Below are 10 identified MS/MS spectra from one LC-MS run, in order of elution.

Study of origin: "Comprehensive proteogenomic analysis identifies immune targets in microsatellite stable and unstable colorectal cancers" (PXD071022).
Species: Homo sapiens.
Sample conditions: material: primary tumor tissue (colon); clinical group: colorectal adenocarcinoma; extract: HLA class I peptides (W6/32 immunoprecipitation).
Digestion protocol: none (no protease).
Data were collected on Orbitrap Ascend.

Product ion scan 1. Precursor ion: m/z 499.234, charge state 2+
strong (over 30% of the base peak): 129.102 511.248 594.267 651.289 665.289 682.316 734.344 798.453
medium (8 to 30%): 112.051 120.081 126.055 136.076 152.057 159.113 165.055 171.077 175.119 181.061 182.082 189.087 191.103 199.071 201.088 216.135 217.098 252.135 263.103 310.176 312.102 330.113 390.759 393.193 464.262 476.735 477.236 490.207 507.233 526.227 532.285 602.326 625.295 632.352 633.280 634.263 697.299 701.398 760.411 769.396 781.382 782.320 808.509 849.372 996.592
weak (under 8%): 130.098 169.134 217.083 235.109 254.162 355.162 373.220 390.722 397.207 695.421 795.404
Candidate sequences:
1) ESVGNGGSKY 99%
Assigned peaks: 136.076 -> immonium Y; 182.082 -> y_1; 189.087 -> a_2; 199.071 -> b_2-H2O; 217.083 -> b_2; 310.176 -> y_2; 355.162 -> b_4-H2O; 397.207 -> y_3; 511.248 -> y_5; 526.227 -> b_6-H2O; 625.295 -> y_6; 665.289 -> y_7-NH3; 682.316 -> y_7; 781.382 -> y_8
Likely interfering peptide: ESMGSNSMR [z=2] - 175.119 -> y_1; 393.193 -> y_3; 507.233 -> y_4; 594.267 -> y_5; 651.289 -> y_6

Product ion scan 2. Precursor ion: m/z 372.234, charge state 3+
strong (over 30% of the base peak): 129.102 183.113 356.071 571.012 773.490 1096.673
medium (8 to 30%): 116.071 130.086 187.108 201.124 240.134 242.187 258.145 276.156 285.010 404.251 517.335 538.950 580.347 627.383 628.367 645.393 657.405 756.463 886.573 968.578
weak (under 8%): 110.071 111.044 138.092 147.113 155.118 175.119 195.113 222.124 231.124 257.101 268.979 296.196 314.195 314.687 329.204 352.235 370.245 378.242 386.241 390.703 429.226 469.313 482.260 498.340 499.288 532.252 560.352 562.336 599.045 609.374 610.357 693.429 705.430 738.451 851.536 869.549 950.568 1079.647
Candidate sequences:
1) EVIKQLKEK 99%
Assigned peaks: 129.102 -> y_1-H2O; 130.086 -> y_1-NH3; 147.113 -> y_1; 201.124 -> a_2; 258.145 -> y_2-H2O; 276.156 -> y_2; 296.196 -> y_7+++; 314.195 -> y_5-H2O++; 314.687 -> y_5-NH3++; 370.245 -> int(IKQ); 378.242 -> y_6-H2O++; 386.241 -> y_3-H2O; 404.251 -> y_3; 469.313 -> int(VIKQ); 498.340 -> int(KQLK); 499.288 -> int(QLKE); 517.335 -> y_4; 580.347 -> b_5-H2O; 627.383 -> y_5-H2O; 628.367 -> y_5-NH3; 645.393 -> y_5; 693.429 -> b_6-H2O; 756.463 -> y_6-NH3; 773.490 -> y_6; 869.549 -> y_7-NH3; 886.573 -> y_7; 950.568 -> b_8-H2O; 968.578 -> b_8

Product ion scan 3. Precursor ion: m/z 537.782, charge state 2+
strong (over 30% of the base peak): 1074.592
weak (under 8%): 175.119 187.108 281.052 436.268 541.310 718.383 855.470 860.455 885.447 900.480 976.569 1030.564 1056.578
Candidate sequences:
1) DVAAAQTGVSR 90%
Assigned peaks: 175.119 -> y_1; 187.108 -> a_2; 718.383 -> y_7; 860.455 -> y_9

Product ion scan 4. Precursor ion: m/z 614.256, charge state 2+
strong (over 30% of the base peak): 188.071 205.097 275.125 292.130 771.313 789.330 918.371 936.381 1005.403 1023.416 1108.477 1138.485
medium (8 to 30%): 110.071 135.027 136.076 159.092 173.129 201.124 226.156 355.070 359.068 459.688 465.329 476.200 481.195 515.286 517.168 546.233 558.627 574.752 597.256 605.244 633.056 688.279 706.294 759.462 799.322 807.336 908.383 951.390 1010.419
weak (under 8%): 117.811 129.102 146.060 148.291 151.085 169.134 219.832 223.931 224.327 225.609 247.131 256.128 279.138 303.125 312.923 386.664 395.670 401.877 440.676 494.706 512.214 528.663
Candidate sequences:
1) HHSENTTESW 99%
Assigned peaks: 110.071 -> immonium H; 159.092 -> immonium W; 205.097 -> y_1; 247.131 -> a_2; 275.125 -> b_2; 292.130 -> y_2; 303.125 -> b_5++; 459.688 -> b_8-H2O++; 512.214 -> b_9++; 605.244 -> b_5; 688.279 -> b_6-H2O; 706.294 -> b_6; 789.330 -> b_7-H2O; 807.336 -> b_7; 908.383 -> a_8; 918.371 -> b_8-H2O; 936.381 -> b_8; 1005.403 -> b_9-H2O; 1023.416 -> b_9

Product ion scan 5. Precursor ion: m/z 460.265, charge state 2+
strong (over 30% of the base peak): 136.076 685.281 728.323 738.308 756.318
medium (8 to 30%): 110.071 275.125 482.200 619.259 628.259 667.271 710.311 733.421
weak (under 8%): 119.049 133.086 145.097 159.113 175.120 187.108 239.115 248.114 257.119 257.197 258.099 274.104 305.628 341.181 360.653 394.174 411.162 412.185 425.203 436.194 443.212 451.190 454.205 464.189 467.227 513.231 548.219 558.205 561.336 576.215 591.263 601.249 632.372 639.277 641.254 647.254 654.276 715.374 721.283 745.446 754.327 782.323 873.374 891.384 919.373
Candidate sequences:
1) SVTASVVTR 90%
Assigned peaks: 159.113 -> a_2; 175.120 -> y_1; 187.108 -> b_2; 341.181 -> b_4-H2O; 561.336 -> y_5; 632.372 -> y_6; 733.421 -> y_7

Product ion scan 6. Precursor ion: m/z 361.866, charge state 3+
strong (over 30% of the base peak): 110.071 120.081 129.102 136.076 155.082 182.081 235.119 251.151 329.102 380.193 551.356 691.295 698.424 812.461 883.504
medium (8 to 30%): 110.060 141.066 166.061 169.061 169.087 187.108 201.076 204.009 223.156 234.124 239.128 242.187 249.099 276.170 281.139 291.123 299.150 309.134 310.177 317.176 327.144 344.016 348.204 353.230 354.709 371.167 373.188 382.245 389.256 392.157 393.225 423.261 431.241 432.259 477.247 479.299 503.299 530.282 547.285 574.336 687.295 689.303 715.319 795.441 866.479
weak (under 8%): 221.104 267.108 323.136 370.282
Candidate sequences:
1) EAANFKLKY 99%
Assigned peaks: 120.081 -> immonium F; 136.076 -> immonium Y; 182.081 -> y_1; 310.177 -> y_2; 370.282 -> int(KLK); 389.256 -> int(FKL); 423.261 -> y_3; 503.299 -> int(NFKL); 551.356 -> y_4; 698.424 -> y_5; 795.441 -> y_6-NH3; 812.461 -> y_6; 866.479 -> y_7-NH3; 883.504 -> y_7
Likely interfering peptide: IHEPEPHIL [z=3] - 251.151 -> b_2; 380.193 -> b_3; 382.245 -> y_3; 477.247 -> b_4; 479.299 -> y_4

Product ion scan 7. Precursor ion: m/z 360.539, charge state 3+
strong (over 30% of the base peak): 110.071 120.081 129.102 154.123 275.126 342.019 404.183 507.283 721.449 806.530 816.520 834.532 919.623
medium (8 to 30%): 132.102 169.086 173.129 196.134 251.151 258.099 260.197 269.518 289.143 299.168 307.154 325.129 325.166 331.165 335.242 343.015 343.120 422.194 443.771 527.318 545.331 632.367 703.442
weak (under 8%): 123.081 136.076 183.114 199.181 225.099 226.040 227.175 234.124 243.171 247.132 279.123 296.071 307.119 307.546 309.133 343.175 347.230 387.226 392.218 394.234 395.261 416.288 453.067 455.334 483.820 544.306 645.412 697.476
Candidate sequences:
1) HHFIEGVKI 99%
Assigned peaks: 110.071 -> immonium H; 120.081 -> immonium F; 132.102 -> y_1; 243.171 -> y_2-NH3; 247.132 -> a_2; 260.197 -> y_2; 275.126 -> b_2; 404.183 -> b_3-H2O; 416.288 -> y_4; 422.194 -> b_3; 527.318 -> y_5-H2O; 545.331 -> y_5

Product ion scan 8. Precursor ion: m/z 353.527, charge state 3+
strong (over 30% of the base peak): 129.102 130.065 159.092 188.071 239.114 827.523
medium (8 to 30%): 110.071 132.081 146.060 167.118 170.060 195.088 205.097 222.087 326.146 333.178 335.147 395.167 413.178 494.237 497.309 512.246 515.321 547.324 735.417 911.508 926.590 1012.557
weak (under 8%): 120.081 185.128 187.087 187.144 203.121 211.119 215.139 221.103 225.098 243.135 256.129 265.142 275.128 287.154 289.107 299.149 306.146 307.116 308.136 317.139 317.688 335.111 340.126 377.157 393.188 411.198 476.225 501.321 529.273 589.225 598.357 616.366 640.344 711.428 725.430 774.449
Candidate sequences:
1) THSSVKLTW 99%
Assigned peaks: 110.071 -> immonium H; 159.092 -> immonium W; 187.087 -> y_1-H2O; 205.097 -> y_1; 211.119 -> a_2; 221.103 -> b_2-H2O; 239.114 -> b_2; 306.146 -> y_2; 308.136 -> b_3-H2O; 326.146 -> b_3; 395.167 -> b_4-H2O; 411.198 -> int(HSSV); 413.178 -> b_4; 494.237 -> b_5-H2O; 512.246 -> b_5; 547.324 -> y_4; 640.344 -> b_6; 735.417 -> b_7-H2O

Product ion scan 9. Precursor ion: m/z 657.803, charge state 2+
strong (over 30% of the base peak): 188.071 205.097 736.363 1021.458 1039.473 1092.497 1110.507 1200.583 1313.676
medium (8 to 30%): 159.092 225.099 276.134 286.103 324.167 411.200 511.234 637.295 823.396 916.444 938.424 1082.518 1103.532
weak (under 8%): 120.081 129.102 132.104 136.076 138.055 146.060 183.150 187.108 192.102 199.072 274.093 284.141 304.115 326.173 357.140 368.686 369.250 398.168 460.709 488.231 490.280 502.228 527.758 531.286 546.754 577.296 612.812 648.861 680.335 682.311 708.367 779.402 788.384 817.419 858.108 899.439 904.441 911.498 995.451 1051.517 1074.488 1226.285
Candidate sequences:
1) SHVSPEVSDTAW 99%
Assigned peaks: 159.092 -> immonium W; 187.108 -> int(VS); 205.097 -> y_1; 225.099 -> b_2; 276.134 -> y_2; 286.103 -> int(SDT-H2O); 304.115 -> int(SDT); 324.167 -> b_3; 326.173 -> int(PEV); 368.686 -> b_7++; 411.200 -> b_4; 460.709 -> b_9-H2O++; 511.234 -> b_10-H2O++; 546.754 -> b_11-H2O++; 637.295 -> b_6; 708.367 -> a_7; 736.363 -> b_7; 823.396 -> b_8; 938.424 -> b_9; 1021.458 -> b_10-H2O; 1039.473 -> b_10; 1082.518 -> a_11; 1092.497 -> b_11-H2O; 1110.507 -> b_11

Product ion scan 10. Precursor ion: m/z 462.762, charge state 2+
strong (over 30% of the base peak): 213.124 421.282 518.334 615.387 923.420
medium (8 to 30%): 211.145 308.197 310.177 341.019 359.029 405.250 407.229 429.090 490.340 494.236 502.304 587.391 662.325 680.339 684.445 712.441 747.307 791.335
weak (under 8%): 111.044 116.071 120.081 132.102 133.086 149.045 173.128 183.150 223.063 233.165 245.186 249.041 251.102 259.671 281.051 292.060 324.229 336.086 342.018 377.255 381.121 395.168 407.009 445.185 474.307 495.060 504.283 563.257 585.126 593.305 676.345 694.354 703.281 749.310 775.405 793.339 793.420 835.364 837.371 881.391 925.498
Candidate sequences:
1) GHAEVVSLL 85%
Assigned peaks: 132.102 -> y_1; 245.186 -> y_2; 395.168 -> b_4; 494.236 -> b_5; 593.305 -> b_6; 662.325 -> b_7-H2O; 680.339 -> b_7; 775.405 -> b_8-H2O; 793.420 -> b_8